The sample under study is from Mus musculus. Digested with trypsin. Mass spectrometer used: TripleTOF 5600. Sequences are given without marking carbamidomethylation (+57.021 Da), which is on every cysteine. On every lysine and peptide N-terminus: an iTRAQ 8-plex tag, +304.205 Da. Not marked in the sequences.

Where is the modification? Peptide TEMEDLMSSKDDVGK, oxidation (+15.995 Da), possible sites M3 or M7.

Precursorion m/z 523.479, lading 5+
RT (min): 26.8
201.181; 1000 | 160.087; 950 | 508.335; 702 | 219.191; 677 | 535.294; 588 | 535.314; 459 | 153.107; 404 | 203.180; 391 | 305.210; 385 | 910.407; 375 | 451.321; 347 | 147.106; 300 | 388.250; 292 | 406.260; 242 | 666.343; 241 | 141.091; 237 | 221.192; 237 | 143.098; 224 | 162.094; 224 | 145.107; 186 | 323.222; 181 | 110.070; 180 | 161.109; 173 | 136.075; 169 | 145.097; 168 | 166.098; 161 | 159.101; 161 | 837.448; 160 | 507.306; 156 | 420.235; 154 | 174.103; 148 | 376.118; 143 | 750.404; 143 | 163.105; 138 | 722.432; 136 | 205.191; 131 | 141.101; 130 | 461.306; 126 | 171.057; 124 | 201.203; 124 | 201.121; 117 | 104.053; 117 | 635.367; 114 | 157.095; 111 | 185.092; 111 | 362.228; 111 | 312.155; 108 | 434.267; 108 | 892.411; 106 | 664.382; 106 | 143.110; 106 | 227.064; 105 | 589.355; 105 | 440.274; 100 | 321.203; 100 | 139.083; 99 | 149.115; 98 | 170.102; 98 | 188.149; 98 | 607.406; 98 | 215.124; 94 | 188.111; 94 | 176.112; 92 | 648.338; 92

The modified site is M7, giving TEMEDLM[Oxidation]SSKDDVGK. For b3+ at 666.343 and b5+ at 910.407, M7 gives a match and placement on M3 gives none.

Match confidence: confident
Fragment annotation:
451.321 → y1+
508.335 → y2+
607.406 → y3+
722.432 → y4+
837.448 → y5+
406.260 → b1+
535.294 → b2+
666.343 → b3+
910.407 → b5+
648.338 → b3-H2O+
892.411 → b5-H2O+
507.306 → a2+
376.118 → int(MED)
635.367 → int(SKD)
104.053 → immonium M
305.210 → whole tag